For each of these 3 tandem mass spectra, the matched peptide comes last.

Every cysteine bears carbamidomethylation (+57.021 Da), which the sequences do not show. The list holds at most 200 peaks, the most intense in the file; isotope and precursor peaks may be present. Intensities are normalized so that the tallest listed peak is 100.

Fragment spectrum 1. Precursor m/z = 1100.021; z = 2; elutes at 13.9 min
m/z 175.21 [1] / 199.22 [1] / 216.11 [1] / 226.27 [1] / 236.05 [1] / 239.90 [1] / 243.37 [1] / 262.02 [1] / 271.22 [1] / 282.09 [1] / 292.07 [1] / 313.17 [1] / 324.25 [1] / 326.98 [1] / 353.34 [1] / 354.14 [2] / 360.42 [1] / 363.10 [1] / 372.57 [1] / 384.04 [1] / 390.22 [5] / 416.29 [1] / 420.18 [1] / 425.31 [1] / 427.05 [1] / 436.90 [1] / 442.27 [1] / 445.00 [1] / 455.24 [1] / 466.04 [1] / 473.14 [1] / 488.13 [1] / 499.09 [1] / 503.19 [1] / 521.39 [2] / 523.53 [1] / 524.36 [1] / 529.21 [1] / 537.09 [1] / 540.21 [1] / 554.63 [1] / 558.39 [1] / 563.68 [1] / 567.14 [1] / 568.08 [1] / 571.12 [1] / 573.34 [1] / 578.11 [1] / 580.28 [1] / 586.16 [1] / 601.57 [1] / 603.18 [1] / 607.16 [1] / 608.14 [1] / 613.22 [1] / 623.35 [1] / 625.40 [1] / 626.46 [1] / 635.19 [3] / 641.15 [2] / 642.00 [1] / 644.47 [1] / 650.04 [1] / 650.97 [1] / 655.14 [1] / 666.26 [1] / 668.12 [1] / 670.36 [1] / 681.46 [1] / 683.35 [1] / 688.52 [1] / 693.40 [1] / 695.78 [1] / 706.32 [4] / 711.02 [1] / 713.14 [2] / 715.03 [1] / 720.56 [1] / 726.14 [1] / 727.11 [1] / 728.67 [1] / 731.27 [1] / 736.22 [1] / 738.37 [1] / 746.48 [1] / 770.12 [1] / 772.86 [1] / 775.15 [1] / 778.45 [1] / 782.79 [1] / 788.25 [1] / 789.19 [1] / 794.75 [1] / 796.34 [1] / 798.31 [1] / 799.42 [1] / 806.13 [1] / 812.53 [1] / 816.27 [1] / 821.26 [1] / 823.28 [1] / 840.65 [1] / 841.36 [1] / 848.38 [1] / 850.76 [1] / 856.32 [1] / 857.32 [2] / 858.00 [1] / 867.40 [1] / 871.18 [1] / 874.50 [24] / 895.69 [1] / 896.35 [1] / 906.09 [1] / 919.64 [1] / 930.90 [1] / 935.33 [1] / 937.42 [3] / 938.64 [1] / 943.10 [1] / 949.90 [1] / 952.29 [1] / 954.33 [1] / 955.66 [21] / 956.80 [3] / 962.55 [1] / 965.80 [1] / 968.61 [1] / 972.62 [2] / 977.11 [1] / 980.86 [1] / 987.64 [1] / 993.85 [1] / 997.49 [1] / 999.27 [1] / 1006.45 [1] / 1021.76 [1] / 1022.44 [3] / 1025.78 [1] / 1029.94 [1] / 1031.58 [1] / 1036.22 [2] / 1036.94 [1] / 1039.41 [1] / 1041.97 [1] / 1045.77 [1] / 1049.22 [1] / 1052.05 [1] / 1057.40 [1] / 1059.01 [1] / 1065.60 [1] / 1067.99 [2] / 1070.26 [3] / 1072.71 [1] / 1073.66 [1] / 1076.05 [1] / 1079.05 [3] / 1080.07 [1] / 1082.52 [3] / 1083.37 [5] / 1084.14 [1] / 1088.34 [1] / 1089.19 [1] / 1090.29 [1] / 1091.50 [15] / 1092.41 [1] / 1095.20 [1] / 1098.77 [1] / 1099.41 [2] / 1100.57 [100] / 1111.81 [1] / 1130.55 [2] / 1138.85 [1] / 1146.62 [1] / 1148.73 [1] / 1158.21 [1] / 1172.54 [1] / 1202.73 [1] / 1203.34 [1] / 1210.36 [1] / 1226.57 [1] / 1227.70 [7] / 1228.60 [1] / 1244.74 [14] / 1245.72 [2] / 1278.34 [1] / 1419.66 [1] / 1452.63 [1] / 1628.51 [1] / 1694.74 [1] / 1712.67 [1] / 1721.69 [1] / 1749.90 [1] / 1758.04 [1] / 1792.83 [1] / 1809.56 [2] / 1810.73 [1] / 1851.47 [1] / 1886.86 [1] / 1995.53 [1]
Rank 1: RREEEVSGVSDPQPQDAGSR (90%)
Intensity explained: 24%
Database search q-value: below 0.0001
Source protein: E3 SUMO-protein ligase CBX4 (CBX4, O00257)
Protein positions: 327-346
Stretches of unproven order: E4-S10, P12-D16, A17-R20
Assignments:
b(2)+	313.17
y(4)+	390.22
b(3)-NH3+	425.31
b(3)+	442.27
b(5)-NH3+	683.35
y(8)-NH3+	841.36
y(9)-H2O+	937.42
y(9)+	955.66
y(9)+ M+1	956.80
y(19)++	1022.44
y(10)+	1070.26
precursor-H2O++	1091.50
b(11)-H2O+	1226.57
b(11)-NH3+	1227.70
b(11)-NH3+ M+1	1228.60
b(11)+	1244.74
b(11)+ M+1	1245.72
b(16)-NH3+	1792.83
y(18)+	1886.86

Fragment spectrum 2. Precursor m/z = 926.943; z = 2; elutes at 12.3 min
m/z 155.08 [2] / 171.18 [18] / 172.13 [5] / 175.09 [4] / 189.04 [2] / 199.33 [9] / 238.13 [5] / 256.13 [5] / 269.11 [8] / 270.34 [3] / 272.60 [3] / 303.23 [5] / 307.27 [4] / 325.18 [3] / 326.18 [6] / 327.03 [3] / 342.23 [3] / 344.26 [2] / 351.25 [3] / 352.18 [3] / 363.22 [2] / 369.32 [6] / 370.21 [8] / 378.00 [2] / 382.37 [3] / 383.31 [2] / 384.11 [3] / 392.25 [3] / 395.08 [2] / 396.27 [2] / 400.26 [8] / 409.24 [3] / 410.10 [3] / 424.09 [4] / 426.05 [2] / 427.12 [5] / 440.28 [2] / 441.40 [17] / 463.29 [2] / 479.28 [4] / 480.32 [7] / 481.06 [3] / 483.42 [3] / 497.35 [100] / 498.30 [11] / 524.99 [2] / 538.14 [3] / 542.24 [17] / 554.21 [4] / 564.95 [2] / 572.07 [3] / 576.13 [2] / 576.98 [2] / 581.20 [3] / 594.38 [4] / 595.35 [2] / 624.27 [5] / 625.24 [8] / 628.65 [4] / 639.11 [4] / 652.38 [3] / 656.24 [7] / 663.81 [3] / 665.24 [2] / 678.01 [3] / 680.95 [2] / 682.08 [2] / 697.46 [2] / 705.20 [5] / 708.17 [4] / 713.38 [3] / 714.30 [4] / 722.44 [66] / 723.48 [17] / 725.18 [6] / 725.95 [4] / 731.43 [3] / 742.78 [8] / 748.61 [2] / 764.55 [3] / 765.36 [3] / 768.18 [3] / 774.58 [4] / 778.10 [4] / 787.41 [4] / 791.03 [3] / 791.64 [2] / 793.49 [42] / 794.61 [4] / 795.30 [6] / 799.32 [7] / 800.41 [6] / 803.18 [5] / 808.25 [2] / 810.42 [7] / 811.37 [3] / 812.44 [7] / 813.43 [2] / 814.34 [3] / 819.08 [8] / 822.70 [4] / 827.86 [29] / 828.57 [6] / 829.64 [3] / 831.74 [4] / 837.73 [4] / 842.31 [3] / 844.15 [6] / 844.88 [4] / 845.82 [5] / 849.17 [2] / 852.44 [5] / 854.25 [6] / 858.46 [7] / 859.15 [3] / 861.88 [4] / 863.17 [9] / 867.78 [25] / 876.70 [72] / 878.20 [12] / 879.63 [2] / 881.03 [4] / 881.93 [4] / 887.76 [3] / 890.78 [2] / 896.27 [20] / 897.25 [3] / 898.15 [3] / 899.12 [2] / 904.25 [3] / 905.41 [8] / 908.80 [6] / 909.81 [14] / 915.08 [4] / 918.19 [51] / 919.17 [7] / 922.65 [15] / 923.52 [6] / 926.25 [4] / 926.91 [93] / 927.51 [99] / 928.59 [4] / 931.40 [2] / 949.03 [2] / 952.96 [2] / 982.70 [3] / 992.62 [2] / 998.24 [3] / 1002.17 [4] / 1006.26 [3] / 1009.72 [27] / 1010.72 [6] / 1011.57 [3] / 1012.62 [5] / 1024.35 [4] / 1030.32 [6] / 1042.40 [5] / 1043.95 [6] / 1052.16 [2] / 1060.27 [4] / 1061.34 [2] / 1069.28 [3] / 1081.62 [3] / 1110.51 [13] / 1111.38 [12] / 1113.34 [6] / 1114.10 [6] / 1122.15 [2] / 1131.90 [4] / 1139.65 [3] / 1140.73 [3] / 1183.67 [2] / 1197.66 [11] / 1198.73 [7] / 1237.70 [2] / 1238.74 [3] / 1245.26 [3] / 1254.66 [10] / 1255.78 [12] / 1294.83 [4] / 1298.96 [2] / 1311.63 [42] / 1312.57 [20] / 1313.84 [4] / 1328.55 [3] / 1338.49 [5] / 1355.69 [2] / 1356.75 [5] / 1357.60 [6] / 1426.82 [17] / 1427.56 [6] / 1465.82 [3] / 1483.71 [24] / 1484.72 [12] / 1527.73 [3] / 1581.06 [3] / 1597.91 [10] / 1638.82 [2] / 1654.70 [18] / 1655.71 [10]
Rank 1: TPGNGDGGSTSEAPQPPRK (99%)
Intensity explained: 48%
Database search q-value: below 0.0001
Source protein: Mortality factor 4-like protein 2 (MORF4L2, Q15014)
Protein positions: 82-100
Stretches of unproven order: P14-Q15, R18-K19
Assignments:
a(2)+	171.18
b(2)+	199.33
b(3)-H2O+	238.13
b(3)+	256.13
y(2)+	303.23
a(4)+	342.23
b(4)-H2O+	352.18
b(4)+	370.21
y(3)+	400.26
b(5)-H2O+	409.24
b(5)-NH3+	410.10
b(5)+	427.12
y(4)+	497.35
y(4)+ M+1	498.30
b(6)+	542.24
b(7)-H2O+	581.20
b(8)+	656.24
y(6)+	722.44
y(6)+ M+1	723.48
y(15)++	742.78
y(7)+	793.49
y(7)+ M+1	794.61
y(17)-H2O++	819.08
y(17)++	827.86
y(18)++	876.70
precursor-H2O++	918.19
y(8)+	922.65
y(8)+ M+1	923.52
b(11)+	931.40
y(9)+	1009.72
y(9)+ M+1	1010.72
b(12)-H2O+	1042.40
y(10)+	1110.51
y(10)+ M+1	1111.38
y(11)+	1197.66
y(11)+ M+1	1198.73
y(12)+	1254.66
y(13)+	1311.63
y(13)+ M+1	1312.57
y(14)+	1426.82
y(15)+	1483.71
y(15)+ M+1	1484.72
y(16)+	1597.91
y(17)+	1654.70
y(17)+ M+1	1655.71

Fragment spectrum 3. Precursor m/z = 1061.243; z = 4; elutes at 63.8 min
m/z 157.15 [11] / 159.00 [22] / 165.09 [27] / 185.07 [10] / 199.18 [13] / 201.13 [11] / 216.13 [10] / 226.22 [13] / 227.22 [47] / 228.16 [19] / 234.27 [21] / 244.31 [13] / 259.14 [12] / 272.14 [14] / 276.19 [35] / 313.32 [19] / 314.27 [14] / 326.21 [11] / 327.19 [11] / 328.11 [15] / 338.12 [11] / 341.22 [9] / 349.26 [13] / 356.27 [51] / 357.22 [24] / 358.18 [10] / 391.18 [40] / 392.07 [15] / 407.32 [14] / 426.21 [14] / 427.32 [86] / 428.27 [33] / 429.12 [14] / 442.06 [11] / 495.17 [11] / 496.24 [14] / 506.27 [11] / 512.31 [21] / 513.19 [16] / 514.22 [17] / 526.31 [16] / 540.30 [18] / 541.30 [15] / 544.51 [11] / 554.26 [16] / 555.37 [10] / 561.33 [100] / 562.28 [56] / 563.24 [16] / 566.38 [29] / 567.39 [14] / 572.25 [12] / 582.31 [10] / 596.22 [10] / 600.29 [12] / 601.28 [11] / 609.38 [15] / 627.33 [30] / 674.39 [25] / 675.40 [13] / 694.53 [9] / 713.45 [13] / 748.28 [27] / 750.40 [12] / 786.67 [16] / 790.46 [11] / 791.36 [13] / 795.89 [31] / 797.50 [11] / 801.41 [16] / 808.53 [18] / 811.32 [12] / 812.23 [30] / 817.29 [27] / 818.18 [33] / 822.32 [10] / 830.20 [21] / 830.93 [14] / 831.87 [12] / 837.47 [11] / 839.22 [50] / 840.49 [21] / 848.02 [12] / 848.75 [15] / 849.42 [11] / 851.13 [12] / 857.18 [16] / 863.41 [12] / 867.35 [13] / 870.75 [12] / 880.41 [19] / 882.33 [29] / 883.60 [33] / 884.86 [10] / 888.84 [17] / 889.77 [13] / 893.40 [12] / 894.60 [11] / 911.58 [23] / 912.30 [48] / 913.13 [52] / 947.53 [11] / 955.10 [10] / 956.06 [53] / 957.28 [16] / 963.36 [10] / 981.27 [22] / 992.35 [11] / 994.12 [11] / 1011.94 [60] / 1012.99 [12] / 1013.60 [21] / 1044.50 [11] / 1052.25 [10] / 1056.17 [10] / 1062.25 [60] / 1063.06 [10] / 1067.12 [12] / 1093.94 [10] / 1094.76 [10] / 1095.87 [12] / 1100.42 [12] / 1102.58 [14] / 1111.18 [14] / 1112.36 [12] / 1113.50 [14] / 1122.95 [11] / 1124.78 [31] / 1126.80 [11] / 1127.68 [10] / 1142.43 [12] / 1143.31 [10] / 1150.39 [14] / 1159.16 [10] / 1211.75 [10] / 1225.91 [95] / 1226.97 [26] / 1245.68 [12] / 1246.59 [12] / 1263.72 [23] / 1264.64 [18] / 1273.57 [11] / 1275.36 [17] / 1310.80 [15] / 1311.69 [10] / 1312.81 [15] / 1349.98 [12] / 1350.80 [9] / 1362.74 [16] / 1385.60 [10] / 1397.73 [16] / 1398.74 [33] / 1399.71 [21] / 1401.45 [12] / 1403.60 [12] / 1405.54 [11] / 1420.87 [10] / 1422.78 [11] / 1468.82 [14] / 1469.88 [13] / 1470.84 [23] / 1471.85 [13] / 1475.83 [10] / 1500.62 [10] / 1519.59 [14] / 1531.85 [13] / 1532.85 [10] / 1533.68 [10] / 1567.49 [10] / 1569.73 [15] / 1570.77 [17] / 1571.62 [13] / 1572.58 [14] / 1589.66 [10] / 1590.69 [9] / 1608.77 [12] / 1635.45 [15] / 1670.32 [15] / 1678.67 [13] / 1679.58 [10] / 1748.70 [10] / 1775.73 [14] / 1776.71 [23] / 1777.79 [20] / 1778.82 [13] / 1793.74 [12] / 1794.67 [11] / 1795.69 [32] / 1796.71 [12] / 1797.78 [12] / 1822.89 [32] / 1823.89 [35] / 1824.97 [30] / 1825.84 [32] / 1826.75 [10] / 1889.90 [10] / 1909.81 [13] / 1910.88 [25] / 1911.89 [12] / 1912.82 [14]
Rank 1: M(ox)QDYQDSCILHSLSVPEEAISPGVTASWIEAHLPDDSK (90%)
Intensity explained: 17%
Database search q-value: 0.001
Source protein: Ubiquitin carboxyl-terminal hydrolase 8 (USP8, P40818)
Protein positions: 207-244
Stretches of unproven order: M1-Q2, Q5-C8, I9-S14, V15-A19, I20-S21, P22-V24, I29-H32, P34-D35, S37-K38
Assignments:
y(2)+	234.27
b(2)-NH3+	259.14
b(2)+	276.19
y(3)+	349.26
b(3)+	391.18
b(4)+	554.26
y(5)+	561.33
y(6)+	674.39
y(6)+ M+1	675.40
b(14)++	848.02
b(7)-NH3+	867.35
y(17)++	912.30
y(19)++	1011.94
b(8)+	1044.50
y(10)+	1124.78
y(11)+	1310.80
y(11)+ M+1	1311.69
y(12)+	1397.73
y(13)+	1468.82
y(13)+ M+1	1469.88
y(14)+	1569.73
y(14)+ M+1	1570.77
y(17)+	1822.89
y(17)+ M+1	1823.89

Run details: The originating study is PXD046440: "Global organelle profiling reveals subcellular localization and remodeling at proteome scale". The study covers Homo sapiens and Human coronavirus OC43. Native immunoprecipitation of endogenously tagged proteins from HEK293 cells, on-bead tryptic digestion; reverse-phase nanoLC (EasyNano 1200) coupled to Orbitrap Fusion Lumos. Proteolysis was carried out with trypsin. Recorded with HCD fragmentation (instrument: Orbitrap Fusion Lumos). Fragment m/z values are accurate only to about 0.5.